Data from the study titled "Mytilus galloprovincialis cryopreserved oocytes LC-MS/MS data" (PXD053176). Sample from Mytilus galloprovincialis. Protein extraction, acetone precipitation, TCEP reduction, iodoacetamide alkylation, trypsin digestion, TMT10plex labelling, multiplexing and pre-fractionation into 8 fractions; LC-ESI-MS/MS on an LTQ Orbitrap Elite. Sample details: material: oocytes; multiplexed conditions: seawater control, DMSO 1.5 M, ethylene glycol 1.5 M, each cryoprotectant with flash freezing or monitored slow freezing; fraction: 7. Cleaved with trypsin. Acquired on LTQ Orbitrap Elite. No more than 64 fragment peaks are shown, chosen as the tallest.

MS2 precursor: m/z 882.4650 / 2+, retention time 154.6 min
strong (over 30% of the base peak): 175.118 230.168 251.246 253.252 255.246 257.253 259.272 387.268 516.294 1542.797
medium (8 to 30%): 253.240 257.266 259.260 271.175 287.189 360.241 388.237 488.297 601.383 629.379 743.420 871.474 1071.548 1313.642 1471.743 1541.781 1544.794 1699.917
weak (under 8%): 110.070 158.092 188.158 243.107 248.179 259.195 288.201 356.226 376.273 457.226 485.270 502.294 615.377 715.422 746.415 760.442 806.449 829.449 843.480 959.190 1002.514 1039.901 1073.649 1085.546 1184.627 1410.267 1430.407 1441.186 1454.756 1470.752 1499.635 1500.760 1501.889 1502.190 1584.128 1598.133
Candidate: [TMT6plex]-GTQLNQM[Oxidation]MIDVLR, 50%; alternatively [TMT6plex]-GTQLNQMM[Oxidation]IDVLR, 45%
Ions assigned, taking the likeliest candidate:
mz,ion
158.092,y1-NH3
175.118,y1
230.168,whole tag
259.195,a1
271.175,y2-NH3
287.189,b1
288.201,y2
360.241,a2
387.268,y3
388.237,b2
485.270,y4-NH3
488.297,a3
502.294,y4
516.294,b3
601.383,a4
615.377,y5
629.379,b4
715.422,a5
743.420,b5
746.415,y6
829.449,y7-CH4SO
843.480,a6
871.474,b6
1071.548,y9-CH4SO
1085.546,b8-CH4SO